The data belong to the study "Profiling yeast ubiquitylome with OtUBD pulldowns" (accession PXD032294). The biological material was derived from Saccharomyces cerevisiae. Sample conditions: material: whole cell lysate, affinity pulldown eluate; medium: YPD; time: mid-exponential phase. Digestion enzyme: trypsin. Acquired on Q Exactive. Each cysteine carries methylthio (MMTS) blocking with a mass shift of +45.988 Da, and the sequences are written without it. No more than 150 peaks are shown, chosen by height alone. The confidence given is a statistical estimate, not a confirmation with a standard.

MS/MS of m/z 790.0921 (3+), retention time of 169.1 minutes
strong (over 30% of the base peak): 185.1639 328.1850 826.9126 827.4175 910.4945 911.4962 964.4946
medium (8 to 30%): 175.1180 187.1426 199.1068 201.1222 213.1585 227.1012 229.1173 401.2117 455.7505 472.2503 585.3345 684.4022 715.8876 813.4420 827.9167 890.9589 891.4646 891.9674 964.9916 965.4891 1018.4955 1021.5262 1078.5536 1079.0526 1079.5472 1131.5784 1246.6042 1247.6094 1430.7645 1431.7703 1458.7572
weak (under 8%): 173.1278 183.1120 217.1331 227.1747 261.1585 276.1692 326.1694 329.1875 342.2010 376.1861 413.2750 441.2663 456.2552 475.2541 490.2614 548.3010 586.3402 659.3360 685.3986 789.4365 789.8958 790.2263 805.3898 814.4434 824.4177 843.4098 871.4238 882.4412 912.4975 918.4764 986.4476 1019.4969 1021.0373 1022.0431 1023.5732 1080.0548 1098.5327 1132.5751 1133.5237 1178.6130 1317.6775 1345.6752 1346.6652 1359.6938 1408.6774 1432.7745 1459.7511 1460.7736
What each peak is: 175.1180 -> y1; 185.1639 -> a2; 199.1068 -> internal PE-28; 201.1222 -> internal LD-28; 213.1585 -> b2; 227.1012 -> internal PE; 229.1173 -> internal LD; 261.1585 -> internal LF; 276.1692 -> internal FK; 326.1694 -> internal PEV; 328.1850 -> b3; 329.1875 -> b3 isotope; 342.2010 -> internal LDL; 376.1861 -> internal DLF; 401.2117 -> y3; 413.2750 -> a4; 441.2663 -> b4; 455.7505 -> y8(2+); 456.2552 -> y8(2+) isotope; 472.2503 -> y4; 585.3345 -> y5; 586.3402 -> y5 isotope; 684.4022 -> y6; 813.4420 -> y7; 814.4434 -> y7 isotope; 826.9126 -> y14(2+); 827.4175 -> y14(2+) isotope; 827.9167 -> y14(2+) 2nd isotope; 882.4412 -> y15-17(2+); 890.9589 -> y15(2+); 891.4646 -> y15(2+) isotope; 891.9674 -> y15(2+) 2nd isotope; 910.4945 -> y8; 911.4962 -> y8 isotope; 912.4975 -> y8 2nd isotope; 964.4946 -> y16(2+); 964.9916 -> y16(2+) isotope; 965.4891 -> y16(2+) 2nd isotope; 1021.0373 -> y17(2+); 1023.5732 -> y9; 1078.5536 -> y18(2+); 1079.0526 -> y18(2+) isotope; 1079.5472 -> y18(2+) 2nd isotope; 1080.0548 -> y18(2+) 3rd isotope; 1317.6775 -> a11; 1345.6752 -> b11; 1430.7645 -> a12; 1431.7703 -> a12 isotope; 1432.7745 -> a12 2nd isotope; 1458.7572 -> b12; 1459.7511 -> b12 isotope
Call: VLDLFKPFESFLPEVIAPER with a sodium ion in place of a proton (+21.982 Da); the site is not settled
P(correct): 90%
Other candidates: none in contention
Source protein: Protein transport protein SEC61 (SEC61, P32915); Protein's organism: Saccharomyces cerevisiae